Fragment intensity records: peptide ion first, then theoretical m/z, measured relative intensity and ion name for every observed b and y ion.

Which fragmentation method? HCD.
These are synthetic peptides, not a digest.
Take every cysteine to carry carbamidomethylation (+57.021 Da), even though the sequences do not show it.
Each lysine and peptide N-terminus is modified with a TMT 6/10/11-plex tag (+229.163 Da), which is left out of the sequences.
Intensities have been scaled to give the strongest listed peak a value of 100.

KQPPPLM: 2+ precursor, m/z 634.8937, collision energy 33
150.058; 7.6 (y1)
263.142; 3.8 (y2)
360.195; 15.2 (y3)
455.300; 48.1 (b4(2+))
457.248; 78.5 (y4)
503.826; 13.9 (b5(2+))
554.301; 98.7 (y5)
560.368; 94.9 (b6(2+))
587.428; 49.4 (b1)
715.487; 100.0 (b2)
812.539; 7.6 (b3)

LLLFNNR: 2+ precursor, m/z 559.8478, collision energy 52
175.119; 45.0 (y1)
289.162; 9.0 (y2)
343.254; 100.0 (b1)
403.205; 5.0 (y3)
456.338; 92.0 (b2)
550.273; 6.0 (y4)
569.422; 30.0 (b3)
663.357; 4.0 (y5)
716.491; 2.0 (b4)
776.441; 4.0 (y6)

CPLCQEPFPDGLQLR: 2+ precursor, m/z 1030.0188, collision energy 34
175.119; 15.0 (y1)
288.203; 3.0 (y2)
390.201; 78.0 (b1)
416.262; 3.0 (y3)
487.254; 4.0 (b2)
586.367; 100.0 (y5)
600.338; 15.0 (b3)
701.394; 1.0 (y6)
760.368; 11.0 (b4)
798.447; 14.0 (y7)
835.422; 5.0 (y14(2+))
888.427; 12.0 (b5)
945.515; 2.0 (y8)
1017.469; 28.0 (b6)
1042.568; 37.0 (y9)
1114.522; 2.0 (b7)
1171.611; 5.0 (y10)
1261.591; 8.0 (b8)
1299.669; 3.0 (y11)
1459.700; 4.0 (y12)
1473.670; 8.0 (b10)
1669.837; 10.0 (y14)

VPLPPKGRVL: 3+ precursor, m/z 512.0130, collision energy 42
132.102; 3.0 (y1)
231.170; 9.0 (y2)
329.239; 98.0 (b1)
387.271; 2.0 (y3)
426.291; 13.0 (b2)
444.293; 4.0 (y4)
449.805; 6.0 (y6(2+))
498.332; 100.0 (y7(2+))
539.375; 40.0 (b3)
545.873; 4.0 (b6(2+))
554.874; 8.0 (y8(2+))
574.384; 4.0 (b7(2+))
603.400; 53.0 (y9(2+))
801.551; 2.0 (y5)
898.604; 13.0 (y6)
995.656; 33.0 (y7)
1108.740; 4.0 (y8)
1205.793; 7.0 (y9)

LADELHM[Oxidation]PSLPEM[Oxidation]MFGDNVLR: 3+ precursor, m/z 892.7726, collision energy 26
175.119; 6.0 (y1)
288.203; 2.0 (y2)
343.254; 3.0 (b1)
414.291; 1.0 (b2)
454.756; 50.0 (b6(2+))
501.314; 11.0 (y4)
528.273; 100.0 (b7(2+))
576.800; 3.0 (b8(2+))
616.341; 2.0 (y5)
620.316; 20.0 (b9(2+))
658.361; 12.0 (b4)
673.363; 4.0 (y6)
676.858; 37.0 (b10(2+))
719.347; 3.0 (y12(2+))
771.445; 22.0 (b5)
789.905; 4.0 (b12(2+))
811.389; 16.0 (y14(2+))
820.431; 5.0 (y7)
884.907; 8.0 (y15(2+))
908.504; 20.0 (b6)
928.943; 3.0 (b14(2+))
953.436; 3.0 (y16(2+))
1002.478; 2.0 (b15(2+))
1009.978; 3.0 (y17(2+))
1055.539; 12.0 (b7)
1088.502; 3.0 (b17(2+))
1098.507; 4.0 (y9)
1227.550; 3.0 (y10)
1324.602; 48.0 (y11)
1352.708; 3.0 (b10)
1437.687; 4.0 (y12)
1524.719; 2.0 (y13)
1621.771; 20.0 (y14)

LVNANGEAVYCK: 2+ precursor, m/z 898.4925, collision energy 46
343.254; 100.0 (b1)
376.276; 23.0 (y1)
442.323; 36.0 (b2)
536.306; 20.0 (y2)
556.366; 40.0 (b3)
627.403; 11.0 (b4)
699.370; 15.0 (y3)
741.446; 10.0 (b5)
798.467; 11.0 (b6)
869.475; 4.0 (y5)
927.510; 17.0 (b7)
998.547; 5.0 (b8)

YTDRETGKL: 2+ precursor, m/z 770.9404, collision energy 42
132.102; 5.0 (y1)
393.234; 50.0 (b1)
466.790; 80.0 (y6(2+))
489.360; 18.0 (y2)
494.281; 17.0 (b2)
524.303; 7.0 (y7(2+))
546.381; 32.0 (y3)
574.827; 8.0 (y8(2+))
609.308; 100.0 (b3)
647.429; 40.0 (y4)
705.393; 28.0 (b8(2+))
765.409; 20.0 (b4)
776.472; 43.0 (y5)
894.452; 9.0 (b5)
932.573; 25.0 (y6)
995.500; 4.0 (b6)
1052.521; 15.0 (b7)
1148.647; 8.0 (y8)

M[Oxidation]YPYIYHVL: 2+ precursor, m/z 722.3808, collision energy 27
231.170; 2.0 (y2)
368.229; 15.0 (y3)
377.206; 1.0 (b1)
531.293; 6.0 (y4)
540.269; 3.0 (b2)
607.299; 100.0 (b7(2+))
656.833; 64.0 (b8(2+))
800.385; 5.0 (b4)
913.469; 18.0 (b5)
1076.532; 34.0 (b6)
1213.591; 1.0 (b7)

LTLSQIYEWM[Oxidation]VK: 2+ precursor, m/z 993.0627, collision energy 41
343.254; 69.0 (b1)
376.276; 72.0 (y1)
444.302; 80.0 (b2)
475.344; 39.0 (y2)
557.386; 47.0 (b3)
622.380; 3.0 (y3)
644.418; 46.0 (b4)
772.477; 100.0 (b5)
808.459; 3.0 (y4)
885.561; 56.0 (b6)
1048.624; 30.0 (b7)
1100.565; 2.0 (y6)
1177.667; 36.0 (b8)
1363.746; 6.0 (b9)